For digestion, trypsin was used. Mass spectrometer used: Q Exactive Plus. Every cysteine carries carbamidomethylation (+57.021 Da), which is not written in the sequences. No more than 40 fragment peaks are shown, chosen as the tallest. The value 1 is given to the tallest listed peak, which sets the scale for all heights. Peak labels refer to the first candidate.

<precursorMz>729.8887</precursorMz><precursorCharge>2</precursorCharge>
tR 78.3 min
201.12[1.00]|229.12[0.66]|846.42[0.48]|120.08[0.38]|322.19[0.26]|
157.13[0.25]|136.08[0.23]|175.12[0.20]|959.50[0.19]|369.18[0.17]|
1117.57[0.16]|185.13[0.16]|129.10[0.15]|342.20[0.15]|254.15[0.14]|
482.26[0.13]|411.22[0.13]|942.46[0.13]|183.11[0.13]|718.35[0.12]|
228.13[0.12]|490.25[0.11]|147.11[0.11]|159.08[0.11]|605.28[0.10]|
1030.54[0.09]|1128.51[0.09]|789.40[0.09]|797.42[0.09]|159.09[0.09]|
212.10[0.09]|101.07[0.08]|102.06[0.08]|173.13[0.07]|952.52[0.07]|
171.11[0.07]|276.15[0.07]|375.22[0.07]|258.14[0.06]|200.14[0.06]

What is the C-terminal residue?
It is lysine (K).

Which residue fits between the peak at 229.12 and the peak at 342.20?
Difference 113.08, in line with leucine or isoleucine (L/I) (residue mass 113.08).

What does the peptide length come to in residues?
Its length is 14 residues.

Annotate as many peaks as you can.
147.11: y1 +K | 276.15: y2 +E | 375.22: y3 +V | 490.25: y4 +D | 605.28: y5 +D | 718.35: y6 +L | 789.40: y7 +A | 846.42: y8 +G | 959.50: y9 +I | 1030.54: y10 +A | 1117.57: y11 +S | 229.12: b2 +DI | 342.20: b3 +L | 129.10: y1-H2O | 258.14: y2-H2O | 411.22: b4-H2O | 482.26: b5-H2O | 201.12: a2 | 157.13: AI-CO internal | 159.08: SA internal | 171.11: IG internal | 185.13: AI internal | 102.06: imm. E

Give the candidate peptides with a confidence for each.
- DILSAIGALDDVEK: 0.99

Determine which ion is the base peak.
Peak m/z 201.12 -> a2: the first 2 residues (DI), charge 1+, minus CO.

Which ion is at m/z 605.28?
The ion at m/z 605.28 is y5, corresponding to the last 5 residues (DDVEK), charge 1+.